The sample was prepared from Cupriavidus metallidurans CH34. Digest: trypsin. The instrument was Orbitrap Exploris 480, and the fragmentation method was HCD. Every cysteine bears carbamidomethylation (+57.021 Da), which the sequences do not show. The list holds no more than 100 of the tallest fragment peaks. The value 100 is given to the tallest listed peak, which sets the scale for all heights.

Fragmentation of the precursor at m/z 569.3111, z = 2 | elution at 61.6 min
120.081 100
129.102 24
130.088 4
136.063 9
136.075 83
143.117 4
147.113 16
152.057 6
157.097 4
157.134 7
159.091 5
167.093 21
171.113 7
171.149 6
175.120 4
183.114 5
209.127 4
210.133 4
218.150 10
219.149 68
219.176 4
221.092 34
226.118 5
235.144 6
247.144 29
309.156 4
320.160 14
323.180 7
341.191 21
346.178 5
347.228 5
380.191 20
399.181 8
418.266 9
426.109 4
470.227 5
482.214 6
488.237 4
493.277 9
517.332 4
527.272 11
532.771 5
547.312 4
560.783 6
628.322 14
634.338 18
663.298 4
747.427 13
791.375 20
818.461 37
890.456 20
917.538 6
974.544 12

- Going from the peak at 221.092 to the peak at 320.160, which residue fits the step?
  Taking the difference yields 99.068, in agreement with valine (V), residue mass 99.068.

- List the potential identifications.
  YGVALSESIAK
P(correct): 0.99

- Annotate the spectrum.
  129.102 is y1-H2O, 130.088 is y1-NH3, 136.075 is Imm-Y, 147.113 is y1, 218.150 is y2, 221.092 is b2, 309.156 is y6-NH3^2+, 320.160 is b3, 418.266 is y4, 547.312 is y5, 634.338 is y6, 747.427 is y7, 818.461 is y8, 917.538 is y9, 974.544 is y10

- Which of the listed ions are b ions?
  b2 and b3.

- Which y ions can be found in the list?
  y1, y2, y4, y5, y6, y7, y8, y9 and y10.

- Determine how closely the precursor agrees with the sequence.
  Against the calculated m/z of 569.3111, the error is -0.1 ppm.